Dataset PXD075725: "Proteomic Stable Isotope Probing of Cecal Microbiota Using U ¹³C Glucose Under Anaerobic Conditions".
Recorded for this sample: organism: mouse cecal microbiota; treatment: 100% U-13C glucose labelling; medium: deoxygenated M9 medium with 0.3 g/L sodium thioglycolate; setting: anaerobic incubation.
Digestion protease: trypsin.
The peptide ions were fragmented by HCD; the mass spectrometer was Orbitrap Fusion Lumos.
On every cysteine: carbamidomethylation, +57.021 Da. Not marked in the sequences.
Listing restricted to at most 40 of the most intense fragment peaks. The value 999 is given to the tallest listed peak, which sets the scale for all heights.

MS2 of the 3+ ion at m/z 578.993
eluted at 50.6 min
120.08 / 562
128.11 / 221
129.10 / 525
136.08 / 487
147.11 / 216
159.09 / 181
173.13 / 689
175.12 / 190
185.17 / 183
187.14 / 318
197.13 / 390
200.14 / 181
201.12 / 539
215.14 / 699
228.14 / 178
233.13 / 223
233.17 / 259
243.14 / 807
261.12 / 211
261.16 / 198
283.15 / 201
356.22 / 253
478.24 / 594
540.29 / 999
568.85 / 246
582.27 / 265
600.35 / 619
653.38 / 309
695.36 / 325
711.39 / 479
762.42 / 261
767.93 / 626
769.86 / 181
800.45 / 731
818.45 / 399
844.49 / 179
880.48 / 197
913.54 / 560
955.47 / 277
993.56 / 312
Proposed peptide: VTINSNILDDKVLYK
Est. probability: 0.90
Modifications: none
Calculated monoisotopic mass: 1733.9564 Da
Matched intensity: 29%
Residues the ladder does not order: N4-I7, D9-Y14
Ion assignments:
147.11 → y1
880.48 → y7
993.56 → y8
711.39 → y12(2+)
767.93 → y13(2+)
818.45 → y14(2+)
201.12 → b2
129.10 → y1-H2O
173.13 → a2
136.08 → imm(Y)